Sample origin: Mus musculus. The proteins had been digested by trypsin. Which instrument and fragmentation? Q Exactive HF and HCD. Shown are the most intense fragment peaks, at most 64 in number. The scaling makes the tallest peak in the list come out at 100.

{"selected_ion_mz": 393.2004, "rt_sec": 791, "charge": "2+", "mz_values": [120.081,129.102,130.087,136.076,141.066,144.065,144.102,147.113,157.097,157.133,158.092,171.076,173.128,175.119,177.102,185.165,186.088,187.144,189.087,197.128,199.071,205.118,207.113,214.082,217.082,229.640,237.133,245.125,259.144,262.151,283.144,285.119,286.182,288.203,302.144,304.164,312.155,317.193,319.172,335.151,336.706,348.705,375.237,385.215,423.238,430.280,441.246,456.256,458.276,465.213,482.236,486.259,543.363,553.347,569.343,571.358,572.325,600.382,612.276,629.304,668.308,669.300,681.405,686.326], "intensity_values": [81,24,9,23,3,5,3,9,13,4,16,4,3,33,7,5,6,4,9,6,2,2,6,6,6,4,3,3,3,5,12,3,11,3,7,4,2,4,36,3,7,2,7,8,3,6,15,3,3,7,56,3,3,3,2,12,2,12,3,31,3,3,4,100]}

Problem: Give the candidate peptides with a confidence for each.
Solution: VGFYGSR
Confidence: 99%

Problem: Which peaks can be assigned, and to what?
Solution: 175.119 y1 | 262.151 y2 | 319.172 y3 | 482.236 y4 | 629.304 y5 | 686.326 y6 | 157.097 b2 | 304.164 b3 | 158.092 y1-NH3 | 245.125 y2-NH3 | 302.144 y3-NH3 | 465.213 y4-NH3 | 612.276 y5-NH3 | 668.308 y6-H2O | 669.300 y6-NH3 | 335.151 y6-NH3^2 | 129.102 a2 | 120.081 immonium F | 136.076 immonium Y

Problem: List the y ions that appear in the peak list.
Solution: y1, y2, y3, y4, y5 and y6.

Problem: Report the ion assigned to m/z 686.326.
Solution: The peak at m/z 686.326 belongs to y6, i.e. the last 6 residues (GFYGSR), charge 1+.

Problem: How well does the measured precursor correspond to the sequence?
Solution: That is an error of -0.7 ppm, since the calculated m/z is 393.2007.